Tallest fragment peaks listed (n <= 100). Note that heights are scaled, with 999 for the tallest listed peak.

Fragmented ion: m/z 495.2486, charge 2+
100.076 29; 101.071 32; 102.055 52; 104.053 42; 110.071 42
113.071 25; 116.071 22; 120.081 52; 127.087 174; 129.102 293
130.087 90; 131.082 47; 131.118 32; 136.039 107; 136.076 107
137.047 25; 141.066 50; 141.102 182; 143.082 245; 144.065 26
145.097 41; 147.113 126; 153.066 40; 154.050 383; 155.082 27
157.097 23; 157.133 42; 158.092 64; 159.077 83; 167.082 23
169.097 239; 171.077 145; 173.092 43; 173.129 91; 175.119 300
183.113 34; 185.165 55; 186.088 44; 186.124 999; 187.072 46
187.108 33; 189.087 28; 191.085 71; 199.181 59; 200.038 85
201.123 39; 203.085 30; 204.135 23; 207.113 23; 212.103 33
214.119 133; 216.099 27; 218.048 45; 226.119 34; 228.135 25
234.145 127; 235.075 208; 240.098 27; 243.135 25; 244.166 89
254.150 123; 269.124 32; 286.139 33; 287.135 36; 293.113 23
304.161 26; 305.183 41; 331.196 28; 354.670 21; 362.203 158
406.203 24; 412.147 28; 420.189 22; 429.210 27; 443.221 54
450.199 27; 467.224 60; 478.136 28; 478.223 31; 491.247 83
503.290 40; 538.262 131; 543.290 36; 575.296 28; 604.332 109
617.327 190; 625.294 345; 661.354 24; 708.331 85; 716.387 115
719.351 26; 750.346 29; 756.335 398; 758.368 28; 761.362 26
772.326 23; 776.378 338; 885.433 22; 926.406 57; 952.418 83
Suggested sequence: NVGDIEGASK, secure
Modified residues: none
Elemental formula: C40H68N12O17
Calculated monoisotopic mass: 988.4825 Da
Precursor error: +0.1 ppm
Cleavages seen: 8 of 9
Taxon: Homo sapiens
Termini: one end was not made by the enzyme
Residues whose order the peaks leave open: N1-V2
Assignments: {"102.055": "imm. E", "129.102": "y1-18", "130.087": "y1-17", "147.113": "y1", "186.124": "a2", "214.119": "b2", "216.099": "int. GAS", "234.145": "y2", "286.139": "int. GDI", "305.183": "y3", "362.203": "y4", "491.247": "y5", "604.332": "y6", "719.351": "y7", "758.368": "y8-18", "776.378": "y8"}

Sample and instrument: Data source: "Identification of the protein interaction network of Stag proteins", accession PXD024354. The sample was sourced from Homo sapiens. The study maps chromatin-bound STAG1 (SA1) interaction partners in HCT116 cells with and without acute auxin-induced RAD21 (cohesin) degradation. SA1 immunoprecipitations from untreated, auxin-treated, control siRNA and SA1 siRNA cells, plus IgG mock pulldowns, were compared by label-free quantification in three biological replicates. Sample conditions: strain: HCT116 RAD21-mAID-mClover OsTIR1; material: chromatin-bound protein immunoprecipitate. Cleaved with trypsin. Recorded on Q Exactive. Peaks come from MaxQuant's processed lists, in which most multiply charged fragments are given as 1+.